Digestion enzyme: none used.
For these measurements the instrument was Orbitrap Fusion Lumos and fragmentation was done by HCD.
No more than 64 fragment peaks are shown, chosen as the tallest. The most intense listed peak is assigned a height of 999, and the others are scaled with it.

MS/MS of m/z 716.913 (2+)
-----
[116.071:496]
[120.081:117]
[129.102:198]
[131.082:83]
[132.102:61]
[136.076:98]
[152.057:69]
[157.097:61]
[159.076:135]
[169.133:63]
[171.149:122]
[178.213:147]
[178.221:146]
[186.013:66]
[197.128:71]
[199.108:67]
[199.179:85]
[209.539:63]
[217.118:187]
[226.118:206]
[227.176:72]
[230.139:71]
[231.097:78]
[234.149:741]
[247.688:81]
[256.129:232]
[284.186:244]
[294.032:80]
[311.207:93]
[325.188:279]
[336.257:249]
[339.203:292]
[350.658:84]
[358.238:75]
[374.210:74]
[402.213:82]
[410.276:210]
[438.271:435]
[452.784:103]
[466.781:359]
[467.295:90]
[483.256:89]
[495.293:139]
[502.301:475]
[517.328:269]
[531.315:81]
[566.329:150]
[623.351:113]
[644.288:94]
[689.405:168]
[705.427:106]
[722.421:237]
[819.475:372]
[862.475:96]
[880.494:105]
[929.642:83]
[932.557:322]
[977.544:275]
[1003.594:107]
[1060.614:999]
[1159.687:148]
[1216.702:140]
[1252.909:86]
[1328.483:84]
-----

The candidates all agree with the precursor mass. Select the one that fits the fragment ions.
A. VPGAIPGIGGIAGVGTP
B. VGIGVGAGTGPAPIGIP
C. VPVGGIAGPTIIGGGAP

A
Counting the matched b and y ions gives 12 for A, 2 for B and 2 for C.

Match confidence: very strong
Fragment matches: y1 = 116.071, a2 = 169.133, b2 = 197.128, y2-H2O = 199.108, y2 = 217.118, int PGA = 226.118, y3-H2O = 256.129, b4 = 325.188, int PGAI = 339.203, a5 = 410.276, b5 = 438.271, y6-H2O = 483.256, int PGIGGI = 495.293, b8 = 705.427, b10 = 819.475, y11-H2O = 880.494, b11 = 932.557, y12-H2O = 977.544, b12 = 1003.594, b13 = 1060.614, b14 = 1159.687, b15 = 1216.702